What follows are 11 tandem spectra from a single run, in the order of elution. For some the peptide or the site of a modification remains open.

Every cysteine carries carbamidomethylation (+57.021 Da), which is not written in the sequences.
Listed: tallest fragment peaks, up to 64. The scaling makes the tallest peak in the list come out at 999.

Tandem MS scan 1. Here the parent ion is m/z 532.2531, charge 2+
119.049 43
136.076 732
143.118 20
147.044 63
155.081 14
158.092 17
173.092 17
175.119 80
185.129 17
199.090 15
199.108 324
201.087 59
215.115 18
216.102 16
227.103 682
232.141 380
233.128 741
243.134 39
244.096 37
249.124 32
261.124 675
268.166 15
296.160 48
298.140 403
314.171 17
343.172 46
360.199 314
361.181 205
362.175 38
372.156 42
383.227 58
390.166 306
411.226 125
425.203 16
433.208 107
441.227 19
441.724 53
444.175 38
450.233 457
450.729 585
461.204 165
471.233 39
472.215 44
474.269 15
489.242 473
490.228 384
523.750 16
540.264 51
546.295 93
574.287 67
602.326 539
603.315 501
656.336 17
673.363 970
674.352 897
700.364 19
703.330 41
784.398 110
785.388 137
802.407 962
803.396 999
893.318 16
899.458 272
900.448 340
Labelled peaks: {"175.119": "y1", "232.141": "y2", "360.199": "y3", "489.242": "y4", "602.326": "y5", "673.363": "y6", "802.407": "y7", "899.458": "y8", "450.233": "y8^2+", "261.124": "b2", "390.166": "b3", "461.204": "b4", "574.287": "b5", "703.330": "b6", "158.092": "y1-NH3", "215.115": "y2-NH3", "343.172": "y3-NH3", "471.233": "y4-H2O", "472.215": "y4-NH3", "656.336": "y6-NH3", "784.398": "y7-H2O", "441.227": "y8-H2O^2+", "441.724": "y8-NH3^2+", "372.156": "b3-H2O", "233.128": "a2", "362.175": "a3", "433.208": "a4", "546.295": "a5", "173.092": "int EA-CO", "185.129": "int AL", "199.108": "int PE-CO", "201.087": "int EA", "227.103": "int PE", "243.134": "int LE", "296.160": "int EAL-H2O", "298.140": "int PEA", "314.171": "int EAL", "411.226": "int PEAL", "540.264": "int PEALE", "136.076": "Imm-Y"}
Suggested sequence: YPEALEQGR selected as M+1, probability 0.90
Share of listed intensity explained: 68% | Bonds covered: 8 of 8

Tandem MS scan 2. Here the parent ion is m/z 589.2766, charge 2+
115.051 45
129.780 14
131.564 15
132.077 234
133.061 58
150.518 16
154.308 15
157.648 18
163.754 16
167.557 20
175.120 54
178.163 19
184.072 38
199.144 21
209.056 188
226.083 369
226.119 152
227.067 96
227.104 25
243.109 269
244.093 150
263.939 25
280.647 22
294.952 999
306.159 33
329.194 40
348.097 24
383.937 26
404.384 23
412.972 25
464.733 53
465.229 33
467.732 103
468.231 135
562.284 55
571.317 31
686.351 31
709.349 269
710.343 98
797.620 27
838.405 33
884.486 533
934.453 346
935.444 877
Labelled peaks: {"175.120": "y1", "306.159": "y2", "562.284": "y4", "709.349": "y5", "838.405": "y6", "935.444": "y7", "468.231": "y7^2+", "243.109": "b2", "226.083": "b2-NH3"}
Suggested sequence: NQPQ(deam)FQQMR, probability 0.95
Share of listed intensity explained: 37% | Bonds covered: 6 of 8

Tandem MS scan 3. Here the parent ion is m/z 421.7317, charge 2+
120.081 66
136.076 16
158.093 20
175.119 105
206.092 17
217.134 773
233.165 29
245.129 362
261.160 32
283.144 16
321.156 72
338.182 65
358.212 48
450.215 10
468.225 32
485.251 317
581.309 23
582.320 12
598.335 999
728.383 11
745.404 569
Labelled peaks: {"175.119": "y1", "338.182": "y2", "485.251": "y3", "598.335": "y4", "745.404": "y5", "245.129": "b2", "358.212": "b3", "158.093": "y1-NH3", "321.156": "y2-NH3", "468.225": "y3-NH3", "581.309": "y4-NH3", "728.383": "y5-NH3", "217.134": "a2", "233.165": "int FL-CO", "261.160": "int FL", "120.081": "Imm-F", "136.076": "Imm-Y"}
Suggested sequence: PFLFYR, probability 0.95
Share of listed intensity explained: 98% | Bonds covered: 5 of 5

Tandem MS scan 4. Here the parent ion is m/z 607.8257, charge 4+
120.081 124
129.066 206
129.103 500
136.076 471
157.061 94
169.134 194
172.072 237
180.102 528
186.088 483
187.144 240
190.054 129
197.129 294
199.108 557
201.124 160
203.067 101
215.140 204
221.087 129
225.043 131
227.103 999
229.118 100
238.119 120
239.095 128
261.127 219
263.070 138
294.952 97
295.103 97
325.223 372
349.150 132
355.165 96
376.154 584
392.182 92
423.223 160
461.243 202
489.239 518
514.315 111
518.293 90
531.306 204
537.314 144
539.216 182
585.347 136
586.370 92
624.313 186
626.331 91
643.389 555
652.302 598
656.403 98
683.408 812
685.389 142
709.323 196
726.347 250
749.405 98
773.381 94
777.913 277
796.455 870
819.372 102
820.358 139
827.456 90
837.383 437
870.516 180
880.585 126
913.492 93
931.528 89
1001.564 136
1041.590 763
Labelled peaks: {"537.314": "y4", "1041.590": "y8", "585.347": "y9^2+", "683.408": "y11^2+", "796.455": "y13^2+", "531.306": "y13^3+", "261.127": "b2", "376.154": "b3", "489.239": "b4", "652.302": "b5", "709.323": "b6", "837.383": "b7", "129.103": "y1-H2O", "201.124": "y2-NH3", "197.129": "b2-CH4SO", "773.381": "b7-CH4SO", "819.372": "b7-H2O", "820.358": "b7-NH3", "461.243": "a4", "325.223": "int PVK", "349.150": "int YGQ", "392.182": "int DLY", "423.223": "int PEPV", "539.216": "int M(ox)DLY", "120.081": "Imm-F", "136.076": "Imm-Y"}
Suggested sequence: IM(ox)DLYGQPEPVKPFLFYRAK, probability 0.99
Share of listed intensity explained: 52% | Bonds covered: 10 of 19

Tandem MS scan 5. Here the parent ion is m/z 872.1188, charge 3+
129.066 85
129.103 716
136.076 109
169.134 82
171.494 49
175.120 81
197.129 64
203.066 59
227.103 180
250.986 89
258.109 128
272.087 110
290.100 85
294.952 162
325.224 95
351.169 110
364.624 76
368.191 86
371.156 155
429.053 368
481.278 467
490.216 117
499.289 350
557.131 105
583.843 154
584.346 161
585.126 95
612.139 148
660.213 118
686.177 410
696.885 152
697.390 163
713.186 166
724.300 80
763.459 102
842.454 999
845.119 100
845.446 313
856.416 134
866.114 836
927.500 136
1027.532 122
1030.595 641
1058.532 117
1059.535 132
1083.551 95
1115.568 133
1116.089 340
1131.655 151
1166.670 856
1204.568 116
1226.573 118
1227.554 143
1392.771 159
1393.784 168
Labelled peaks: {"175.120": "y1", "842.454": "y6", "1166.670": "y9", "583.843": "y9^2+", "1392.771": "y11", "696.885": "y11^2+", "927.500": "y15^2+", "1058.532": "y17^2+", "258.109": "b2", "499.289": "b4", "368.191": "b3-H2O", "481.278": "b4-H2O", "856.416": "b7-H2O", "1204.568": "b10-H2O", "866.114": "p-H2O^3+", "169.134": "int PV-CO", "197.129": "int PV", "227.103": "int PE", "325.224": "int PVK", "136.076": "Imm-Y", "584.346": "y9^2+ M+1", "697.390": "y11^2+ M+1", "1393.784": "y11 M+1"}
Suggested sequence: EQKIM(ox)DLYGQPEPVKPFLFYR, probability 0.90
Share of listed intensity explained: 50% | Bonds covered: 7 of 20

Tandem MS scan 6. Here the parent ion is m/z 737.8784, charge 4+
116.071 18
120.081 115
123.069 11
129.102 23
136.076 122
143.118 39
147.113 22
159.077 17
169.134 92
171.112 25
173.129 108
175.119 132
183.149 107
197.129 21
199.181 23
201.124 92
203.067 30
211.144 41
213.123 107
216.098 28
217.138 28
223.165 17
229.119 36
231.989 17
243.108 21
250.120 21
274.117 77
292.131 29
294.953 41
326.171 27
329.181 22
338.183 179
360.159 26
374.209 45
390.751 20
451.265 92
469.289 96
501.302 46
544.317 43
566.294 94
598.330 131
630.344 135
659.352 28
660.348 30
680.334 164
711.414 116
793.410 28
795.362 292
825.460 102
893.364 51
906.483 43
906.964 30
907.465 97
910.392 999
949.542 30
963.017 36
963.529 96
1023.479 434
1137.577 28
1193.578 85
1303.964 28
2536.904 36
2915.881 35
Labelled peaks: {"175.119": "y1", "338.183": "y2", "451.265": "y3", "566.294": "y4", "680.334": "y5", "795.362": "y6", "910.392": "y7", "1023.479": "y8", "1193.578": "y10", "469.289": "b4", "598.330": "b5", "711.414": "b6", "825.460": "b7", "906.483": "b17^2+", "963.017": "b18^2+", "893.364": "y7-NH3", "143.118": "int GL-CO", "159.077": "int SA", "169.134": "int PV-CO", "171.112": "int GL", "197.129": "int PV", "201.124": "int VE-CO", "216.098": "int SAG", "229.119": "int VE", "274.117": "int GFS-H2O", "292.131": "int GFS", "326.171": "int PVE", "329.181": "int SAGL", "120.081": "Imm-F", "136.076": "Imm-Y"}
Suggested sequence: RQLAELNKNPVEGFSAGLIDDNDLYR selected as M+1, probability 0.90
Share of listed intensity explained: 73% | Bonds covered: 14 of 25

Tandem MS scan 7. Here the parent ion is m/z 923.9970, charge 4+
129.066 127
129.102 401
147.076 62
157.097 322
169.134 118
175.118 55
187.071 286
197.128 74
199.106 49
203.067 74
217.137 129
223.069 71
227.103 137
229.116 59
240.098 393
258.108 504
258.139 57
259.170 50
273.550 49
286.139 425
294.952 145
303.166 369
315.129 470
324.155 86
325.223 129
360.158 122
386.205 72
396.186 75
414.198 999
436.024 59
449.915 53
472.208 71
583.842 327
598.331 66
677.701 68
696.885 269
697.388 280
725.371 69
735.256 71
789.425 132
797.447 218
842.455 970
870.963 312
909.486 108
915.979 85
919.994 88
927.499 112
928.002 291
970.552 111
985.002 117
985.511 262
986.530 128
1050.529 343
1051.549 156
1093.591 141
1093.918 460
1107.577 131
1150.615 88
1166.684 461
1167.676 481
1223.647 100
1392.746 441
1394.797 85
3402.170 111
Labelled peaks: {"175.118": "y1", "598.331": "y4", "842.455": "y6", "970.552": "y7", "1166.684": "y9", "583.842": "y9^2+", "1392.746": "y11", "696.885": "y11^2+", "789.425": "y13^2+", "870.963": "y14^2+", "927.499": "y15^2+", "985.002": "y16^2+", "1050.529": "y17^2+", "909.486": "y22^3+", "1093.591": "y27^3+", "157.097": "b2", "286.139": "b3", "414.198": "b4", "725.371": "b7", "1223.647": "b11", "919.994": "b16^2+", "1150.615": "b20^2+", "396.186": "b4-H2O", "129.102": "a2", "386.205": "a4", "697.388": "a7", "169.134": "int PV-CO", "187.071": "int GE", "197.128": "int PV", "199.106": "int PT", "227.103": "int PE", "229.116": "int DL", "240.098": "int EQ-H2O", "258.108": "int EQ", "315.129": "int GEQ", "324.155": "int PEP", "325.223": "int PVK", "360.158": "int IMD", "928.002": "y15^2+ M+1", "985.511": "y16^2+ M+1", "1093.918": "y27^3+ M+1"}
Suggested sequence: VGEQPTLQLKEQKIMDLYGQPEPVKPFLFYR selected as M+1, probability 0.90
Share of listed intensity explained: 78% | Bonds covered: 17 of 30

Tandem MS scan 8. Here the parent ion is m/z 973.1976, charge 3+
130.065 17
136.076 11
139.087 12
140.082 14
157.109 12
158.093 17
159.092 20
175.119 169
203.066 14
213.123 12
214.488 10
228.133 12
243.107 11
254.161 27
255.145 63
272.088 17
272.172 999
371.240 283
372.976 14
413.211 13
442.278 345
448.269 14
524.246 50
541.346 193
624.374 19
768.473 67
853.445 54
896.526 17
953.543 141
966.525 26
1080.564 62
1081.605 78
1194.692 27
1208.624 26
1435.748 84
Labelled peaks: {"175.119": "y1", "272.172": "y2", "371.240": "y3", "442.278": "y4", "541.346": "y5", "768.473": "y7", "896.526": "y8", "953.543": "y9", "1081.605": "y10", "1194.692": "y11", "157.109": "y1-H2O", "158.093": "y1-NH3", "254.161": "y2-H2O", "255.145": "y2-NH3", "228.133": "int IN", "243.107": "int NQ", "413.211": "int GQNL", "159.092": "Imm-W"}
Suggested sequence: (ac)-PITGTINDLNQQVWTLQGQNLVAVPR, probability 0.90
Share of listed intensity explained: 85% | Bonds covered: 10 of 25

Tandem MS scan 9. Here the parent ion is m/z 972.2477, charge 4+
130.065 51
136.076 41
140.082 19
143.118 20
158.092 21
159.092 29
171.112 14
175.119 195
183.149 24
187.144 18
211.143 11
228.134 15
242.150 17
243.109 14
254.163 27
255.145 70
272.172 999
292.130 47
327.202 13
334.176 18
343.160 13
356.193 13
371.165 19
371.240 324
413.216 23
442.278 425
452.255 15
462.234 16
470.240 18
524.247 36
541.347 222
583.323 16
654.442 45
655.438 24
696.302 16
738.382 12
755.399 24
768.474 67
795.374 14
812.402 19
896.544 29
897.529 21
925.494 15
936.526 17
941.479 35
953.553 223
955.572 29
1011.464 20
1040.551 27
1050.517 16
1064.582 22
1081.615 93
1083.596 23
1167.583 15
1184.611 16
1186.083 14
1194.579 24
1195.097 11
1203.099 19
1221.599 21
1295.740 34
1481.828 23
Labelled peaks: {"175.119": "y1", "272.172": "y2", "371.240": "y3", "442.278": "y4", "541.347": "y5", "768.474": "y7", "896.544": "y8", "953.553": "y9", "1081.615": "y10", "1295.740": "y12", "1481.828": "y13", "171.112": "b2", "334.176": "b3", "462.234": "b4", "1203.099": "b21^2+", "158.092": "y1-NH3", "254.163": "y2-H2O", "255.145": "y2-NH3", "936.526": "y9-NH3", "1064.582": "y10-NH3", "1194.579": "b21-NH3^2+", "143.118": "a2", "183.149": "int PI-CO", "211.143": "int PI", "228.134": "int IN", "242.150": "int LQ", "243.109": "int NQ", "292.130": "int YQ", "327.202": "int NLV", "343.160": "int IND", "356.193": "int LNQ", "413.216": "int GQNL", "136.076": "Imm-Y", "159.092": "Imm-W"}
Suggested sequence: AVYQSMCK(carb)PITGTINDLNQQVWTLQGQNLVAVPR, probability 0.80; alternatively (carb)-AVYQSMCKPITGTINDLNQQVWTLQGQNLVAVPR, probability 0.10

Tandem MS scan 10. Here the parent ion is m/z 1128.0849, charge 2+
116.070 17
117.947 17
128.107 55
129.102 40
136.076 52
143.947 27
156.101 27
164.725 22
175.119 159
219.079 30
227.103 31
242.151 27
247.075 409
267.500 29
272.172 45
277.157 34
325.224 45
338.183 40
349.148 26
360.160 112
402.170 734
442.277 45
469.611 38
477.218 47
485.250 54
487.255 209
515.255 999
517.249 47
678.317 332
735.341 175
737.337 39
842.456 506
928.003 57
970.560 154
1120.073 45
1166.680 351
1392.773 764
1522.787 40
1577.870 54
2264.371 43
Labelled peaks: {"175.119": "y1", "338.183": "y2", "485.250": "y3", "842.456": "y6", "970.560": "y7", "1166.680": "y9", "1392.773": "y11", "1577.870": "y13", "156.101": "b1", "402.170": "b3", "515.255": "b4", "678.317": "b5", "735.341": "b6", "128.107": "a1", "219.079": "int MD-CO", "227.103": "int PE", "247.075": "int MD", "277.157": "int LY", "325.224": "int PVK", "360.160": "int MDL", "136.076": "Imm-Y"}
Suggested sequence: (ac)-IMDLYGQPEPVKPFLFYR, probability 0.99
Share of listed intensity explained: 86% | Bonds covered: 12 of 17

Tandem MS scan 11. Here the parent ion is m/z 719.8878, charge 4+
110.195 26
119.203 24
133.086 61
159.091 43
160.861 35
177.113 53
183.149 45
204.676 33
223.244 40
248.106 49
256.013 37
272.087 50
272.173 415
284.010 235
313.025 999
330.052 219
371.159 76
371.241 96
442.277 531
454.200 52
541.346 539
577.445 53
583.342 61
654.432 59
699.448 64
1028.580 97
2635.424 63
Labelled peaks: {"272.173": "y2", "371.241": "y3", "442.277": "y4", "541.346": "y5", "654.432": "y6", "583.342": "b6", "183.149": "a2", "159.091": "Imm-W"}
Suggested sequence: PITGTINDLN(deam)QQVWTLQGQNLVAVPR, probability 0.10; alternatively PITGTIN(deam)DLNQQVWTLQGQNLVAVPR, probability 0.10; alternatively PITGTINDLNQQVWTLQGQN(deam)LVAVPR, probability 0.10; alternatively PITGTINDLNQQVWTLQ(deam)GQNLVAVPR, probability 0.10

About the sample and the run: Sample organism: Homo sapiens. Protein cleavage by trypsin. Fragmentation used: HCD.